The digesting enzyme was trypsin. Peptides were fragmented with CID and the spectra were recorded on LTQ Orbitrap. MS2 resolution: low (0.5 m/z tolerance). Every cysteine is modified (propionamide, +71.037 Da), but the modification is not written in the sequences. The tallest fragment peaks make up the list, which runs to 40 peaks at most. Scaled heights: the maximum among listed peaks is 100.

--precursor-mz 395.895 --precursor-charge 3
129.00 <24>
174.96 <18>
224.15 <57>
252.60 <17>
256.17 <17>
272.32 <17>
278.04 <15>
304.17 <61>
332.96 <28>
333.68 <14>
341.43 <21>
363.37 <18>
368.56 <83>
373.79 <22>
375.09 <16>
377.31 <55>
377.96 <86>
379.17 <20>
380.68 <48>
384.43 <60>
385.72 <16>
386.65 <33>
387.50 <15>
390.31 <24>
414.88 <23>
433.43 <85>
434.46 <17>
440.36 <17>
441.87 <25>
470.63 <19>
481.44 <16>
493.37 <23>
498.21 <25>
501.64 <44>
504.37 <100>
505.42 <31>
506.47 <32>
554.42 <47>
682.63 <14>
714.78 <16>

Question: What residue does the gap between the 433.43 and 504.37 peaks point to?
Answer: Peak-to-peak difference 70.94; matches alanine (A), residue mass 71.04.

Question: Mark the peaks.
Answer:
mz,ion
304.17,y2
433.43,y3
504.37,y4
373.79,y6^2
501.64,y8^2
341.43,b3
440.36,b4
554.42,b5
278.04,b5^2
682.63,b6
377.31,b7^2
441.87,b8^2
506.47,b9^2
332.96,b6-18^2
368.56,b7-18^2
390.31,prec-18^3
434.46,y3 13C
505.42,y4 13C

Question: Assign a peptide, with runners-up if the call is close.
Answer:
1. ALRVNKAEER - high

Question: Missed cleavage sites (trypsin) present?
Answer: No cut occurred after R3 and K6, so the count is 2.

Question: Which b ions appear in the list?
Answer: b3, b4, b5, b6, b7, b8 and b9.